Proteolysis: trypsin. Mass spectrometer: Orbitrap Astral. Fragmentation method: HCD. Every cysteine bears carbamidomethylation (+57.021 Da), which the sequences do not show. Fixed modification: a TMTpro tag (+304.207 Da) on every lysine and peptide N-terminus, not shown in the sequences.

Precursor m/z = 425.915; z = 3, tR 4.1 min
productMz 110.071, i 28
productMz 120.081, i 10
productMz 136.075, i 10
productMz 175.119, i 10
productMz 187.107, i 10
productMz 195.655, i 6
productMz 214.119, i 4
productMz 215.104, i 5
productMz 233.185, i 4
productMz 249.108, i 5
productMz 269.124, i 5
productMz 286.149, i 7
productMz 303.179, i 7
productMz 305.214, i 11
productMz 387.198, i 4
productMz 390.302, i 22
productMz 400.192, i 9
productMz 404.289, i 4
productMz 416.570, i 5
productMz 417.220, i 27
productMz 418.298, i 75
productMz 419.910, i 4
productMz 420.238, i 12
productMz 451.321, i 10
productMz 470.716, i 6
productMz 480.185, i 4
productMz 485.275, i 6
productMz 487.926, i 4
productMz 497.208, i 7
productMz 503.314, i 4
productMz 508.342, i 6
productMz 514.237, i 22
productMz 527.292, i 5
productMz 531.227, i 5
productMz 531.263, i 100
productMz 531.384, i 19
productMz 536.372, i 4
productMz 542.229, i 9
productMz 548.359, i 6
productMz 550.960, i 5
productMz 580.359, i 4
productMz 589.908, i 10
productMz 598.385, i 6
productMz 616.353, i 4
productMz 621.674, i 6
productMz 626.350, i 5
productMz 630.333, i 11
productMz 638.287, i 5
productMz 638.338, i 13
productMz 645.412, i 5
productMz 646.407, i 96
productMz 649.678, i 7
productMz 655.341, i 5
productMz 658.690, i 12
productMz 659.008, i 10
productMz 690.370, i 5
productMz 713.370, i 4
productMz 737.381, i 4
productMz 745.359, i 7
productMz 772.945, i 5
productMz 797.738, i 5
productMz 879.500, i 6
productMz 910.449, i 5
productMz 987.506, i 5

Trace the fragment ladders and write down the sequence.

Given a precursor m/z of 425.915 and a charge of 3+, the neutral mass equals 1274.723 Da.

The y ions, taken from the C-terminus, build up from water plus a proton (19.018):
y1 175.119: +156.101 = R
y2 303.179: +128.060 = Q
y3 417.220: +114.041 = N
y4 531.263: +114.043 = N
y5 630.333: +99.070 = V
y6 745.359: +115.026 = D
Delta (MH+ - last y): 530.37 = a gap consistent with L/I + L/I, after taking off the terminal +304.21

The b series is read from the N-terminus and starts from a proton (1.007):
b1 418.298: +417.291 = L/I with the terminal +304.21
b2 531.384: +113.086 = L/I
b3 646.407: +115.023 = D

Answer: the peptide is LLDVNNQR, with calculated mass 1274.727 Da. The steps do not tell L from I, so the letters chosen there are not shown by the ladders.

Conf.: 0.99
Fragment matches:
mz,ion
175.12,y1
187.11,internal-DV-28
214.12,internal-VN
215.10,internal-DV
286.15,y2-17
303.18,y2
305.21,whole tag
390.30,a1
400.19,y3-17
417.22,y3
418.30,b1
419.91,precursor-18^3+
420.24,precursor-17^3+
514.24,y4-17
531.26,y4
531.38,b2
630.33,y5
646.41,b3
745.36,y6